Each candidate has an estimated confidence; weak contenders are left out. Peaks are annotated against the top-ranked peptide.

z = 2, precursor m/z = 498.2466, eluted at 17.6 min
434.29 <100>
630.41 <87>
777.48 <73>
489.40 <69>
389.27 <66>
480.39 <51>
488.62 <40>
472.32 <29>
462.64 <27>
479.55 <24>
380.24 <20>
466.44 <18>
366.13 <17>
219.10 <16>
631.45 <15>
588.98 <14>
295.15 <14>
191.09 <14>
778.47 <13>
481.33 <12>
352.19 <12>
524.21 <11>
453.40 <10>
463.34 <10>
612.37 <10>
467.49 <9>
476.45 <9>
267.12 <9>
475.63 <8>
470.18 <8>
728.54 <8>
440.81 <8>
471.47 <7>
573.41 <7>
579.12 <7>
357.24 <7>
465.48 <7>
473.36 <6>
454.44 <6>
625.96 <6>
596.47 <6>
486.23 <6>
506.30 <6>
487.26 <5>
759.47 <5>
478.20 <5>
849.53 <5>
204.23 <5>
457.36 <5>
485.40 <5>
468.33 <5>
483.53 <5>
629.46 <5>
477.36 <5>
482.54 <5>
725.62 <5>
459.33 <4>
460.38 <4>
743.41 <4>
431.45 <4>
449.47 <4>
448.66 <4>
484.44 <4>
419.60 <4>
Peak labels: y4 = 472.32, y5 +T = 573.41, y6 +G = 630.41, y7 +M[Oxidation] = 777.48, y7²⁺ = 389.27, b2 +AF = 219.10, b3 +M[Oxidation] = 366.13, b5 +GT = 524.21, b8 +PVQ[Deamidated] = 849.53, y3-H2O = 357.24, y6-H2O = 612.37, y7-H2O = 759.47, y7-H2O²⁺ = 380.24, b5-H2O = 506.30, a2 = 191.09, p-H2O²⁺ = 489.40, y4 M+1 = 473.36, y6 M+1 = 631.45, y7 M+1 = 778.47
Sequence: AFM[Oxidation]GTPVQ[Deamidated]K (high)
Monoisotopic mass: 994.4794 Da
Error: -0.7 ppm
Explained intensity: 48%
Bonds covered: 5 of 8
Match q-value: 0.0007
Protein match: Proliferation marker protein Ki-67 (MKI67, P46013)
Taxon: Homo sapiens
Stretches of unproven order: A1-F2, P6-Q8

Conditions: The sample was sourced from Homo sapiens. Conditions of this sample: strain: HEK293T; material: cells; treatment: bait: MALAT1-targeting guide RNA; method: CARPID proximity labelling, LC-MS/MS. Cleaved with trypsin. Fragment masses are of low resolution, good to about 0.5 m/z.